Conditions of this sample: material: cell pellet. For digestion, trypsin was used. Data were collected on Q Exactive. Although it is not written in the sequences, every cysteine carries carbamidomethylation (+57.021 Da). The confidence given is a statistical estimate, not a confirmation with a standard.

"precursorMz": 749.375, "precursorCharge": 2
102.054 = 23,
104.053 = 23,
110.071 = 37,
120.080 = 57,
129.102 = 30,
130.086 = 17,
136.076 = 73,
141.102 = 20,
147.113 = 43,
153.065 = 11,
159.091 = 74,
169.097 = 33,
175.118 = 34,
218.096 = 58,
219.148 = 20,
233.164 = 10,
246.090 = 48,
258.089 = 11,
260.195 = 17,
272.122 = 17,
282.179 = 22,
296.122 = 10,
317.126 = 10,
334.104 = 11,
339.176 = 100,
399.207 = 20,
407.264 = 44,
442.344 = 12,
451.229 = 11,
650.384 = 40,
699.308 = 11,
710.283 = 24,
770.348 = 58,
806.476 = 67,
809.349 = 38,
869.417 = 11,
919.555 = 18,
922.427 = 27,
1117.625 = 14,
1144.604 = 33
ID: NMADM[Oxidation]LGVGSVFIK
P(correct): 99%
Modifications: oxidation on M5 | Elemental formula: C65H108N16O20S2 | Monoisotopic mass: 1496.7367 Da | Intensity explained: 40% | Bond coverage: 8 of 13 | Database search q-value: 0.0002 | Source protein: Diaminopropionate ammonia-lyase (HMPREF9195_01607, A0AA87TG86) | Order taken from the database: N1-M2, D4-M5, G7-V8, G9-V11
Annotation: 104.053 is Imm-M | 120.080 is Imm-F | 129.102 is y1-H2O | 130.086 is y1-NH3 | 147.113 is y1 | 218.096 is a2 | 246.090 is b2 | 260.195 is y2 | 317.126 is b3 | 334.104 is int ADM[Oxidation] | 407.264 is y3 | 650.384 is y6 | 806.476 is y8 | 919.555 is y9 | 1117.625 is y11-CH4SO